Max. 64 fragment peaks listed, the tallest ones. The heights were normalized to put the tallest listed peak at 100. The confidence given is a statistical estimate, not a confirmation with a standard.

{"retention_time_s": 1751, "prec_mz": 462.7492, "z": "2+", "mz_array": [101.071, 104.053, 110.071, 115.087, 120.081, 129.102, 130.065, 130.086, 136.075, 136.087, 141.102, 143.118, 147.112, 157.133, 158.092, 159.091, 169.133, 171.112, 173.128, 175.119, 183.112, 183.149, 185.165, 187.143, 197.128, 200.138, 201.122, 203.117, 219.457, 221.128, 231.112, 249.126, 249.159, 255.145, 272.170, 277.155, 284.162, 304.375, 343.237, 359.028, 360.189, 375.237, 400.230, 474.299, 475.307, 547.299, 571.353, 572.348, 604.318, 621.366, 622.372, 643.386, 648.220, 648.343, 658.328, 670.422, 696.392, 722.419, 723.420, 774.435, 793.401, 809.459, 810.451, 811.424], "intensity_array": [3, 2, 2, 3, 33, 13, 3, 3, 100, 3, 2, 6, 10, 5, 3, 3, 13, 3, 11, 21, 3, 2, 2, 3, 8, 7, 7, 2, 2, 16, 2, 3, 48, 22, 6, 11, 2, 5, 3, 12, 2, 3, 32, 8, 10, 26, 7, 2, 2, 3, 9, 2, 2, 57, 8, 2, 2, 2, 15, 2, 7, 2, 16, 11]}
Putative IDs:
  LYTFGAPR, 50%
  IYTFGAPR, 50%
Precursor neutral mass: 923.484 Da
Fragment ions for the first candidate:
y1 175.119
y2 272.170
y4 400.230
y5 547.299
y6 648.343
b2 277.155
y1-17 158.092
y2-17 255.145
y7-18 793.401
b3-18 360.189
a2 249.159
imm. F 120.081
imm. Y 136.075

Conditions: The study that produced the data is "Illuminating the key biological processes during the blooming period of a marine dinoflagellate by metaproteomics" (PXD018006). Origin (species): Prorocentrum donghaiense. Recorded for this sample: material: cells (field phytoplankton); setting: coastal sea, dinoflagellate bloom area; extract: tryptic peptides, high-pH reversed-phase fraction. Peptides were produced with trypsin as the protease. Run on Q Exactive HF, fragmented with HCD.